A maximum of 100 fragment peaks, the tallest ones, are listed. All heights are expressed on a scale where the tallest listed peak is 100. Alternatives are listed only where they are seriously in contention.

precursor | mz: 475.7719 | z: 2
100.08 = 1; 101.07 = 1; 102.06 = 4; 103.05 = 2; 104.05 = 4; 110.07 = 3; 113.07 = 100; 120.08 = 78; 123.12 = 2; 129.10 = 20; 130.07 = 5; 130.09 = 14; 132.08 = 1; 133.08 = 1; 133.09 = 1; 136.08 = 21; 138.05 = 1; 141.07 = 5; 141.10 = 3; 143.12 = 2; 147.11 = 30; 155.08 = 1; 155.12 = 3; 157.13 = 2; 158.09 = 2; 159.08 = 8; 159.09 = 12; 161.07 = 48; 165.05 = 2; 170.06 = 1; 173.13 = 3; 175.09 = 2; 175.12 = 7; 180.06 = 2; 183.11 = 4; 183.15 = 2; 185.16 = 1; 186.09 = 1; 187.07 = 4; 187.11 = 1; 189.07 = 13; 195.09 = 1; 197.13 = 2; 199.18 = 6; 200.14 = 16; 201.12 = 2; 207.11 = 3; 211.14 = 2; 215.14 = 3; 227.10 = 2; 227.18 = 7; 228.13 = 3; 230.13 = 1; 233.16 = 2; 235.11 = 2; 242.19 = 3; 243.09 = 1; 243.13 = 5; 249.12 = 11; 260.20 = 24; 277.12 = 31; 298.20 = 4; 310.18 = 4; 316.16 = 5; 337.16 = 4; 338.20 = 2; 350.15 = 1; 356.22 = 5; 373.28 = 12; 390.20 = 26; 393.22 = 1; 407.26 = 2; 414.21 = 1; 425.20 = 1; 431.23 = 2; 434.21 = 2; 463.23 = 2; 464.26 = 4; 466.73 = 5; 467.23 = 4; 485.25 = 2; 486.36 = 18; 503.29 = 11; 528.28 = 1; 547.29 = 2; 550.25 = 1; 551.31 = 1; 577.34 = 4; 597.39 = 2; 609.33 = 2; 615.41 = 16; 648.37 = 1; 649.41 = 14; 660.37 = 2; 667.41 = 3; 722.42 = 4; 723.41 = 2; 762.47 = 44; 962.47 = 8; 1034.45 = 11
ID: GMFEILLK (0.99)
Formula: C45H75N9O11S
Monoisotopic mass: 949.5307 Da
Error: -1.5 ppm
Protein match: cAMP-dependent protein kinase type II-beta regulatory subunit (prkar2b, A0A8M6Z4G7)
Taxon: Danio rerio
Precursor neutral mass: 949.529 Da
Residues the ladder does not order: G1-M2
Peak assignments: 102.06 [imm(E)], 104.05 [imm(M)], 120.08 [imm(F)], 129.10 [y1-H2O], 130.09 [y1-NH3], 147.11 [y1], 161.07 [a2], 189.07 [b2], 242.19 [y2-H2O], 260.20 [y2], 338.20 [int EIL-H2O], 356.22 [int EIL], 373.28 [y3], 390.20 [int FEI], 486.36 [y4], 503.29 [int FEIL], 615.41 [y5], 762.47 [y6]

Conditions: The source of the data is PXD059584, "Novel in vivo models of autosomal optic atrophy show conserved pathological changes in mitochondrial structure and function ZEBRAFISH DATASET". The sample analysed here came from Danio rerio. Sample conditions: material: larval heads. Digestion enzyme: trypsin. The data come from Q Exactive. Fragment peaks have been charge-reduced to 1+ wherever their charge could be determined.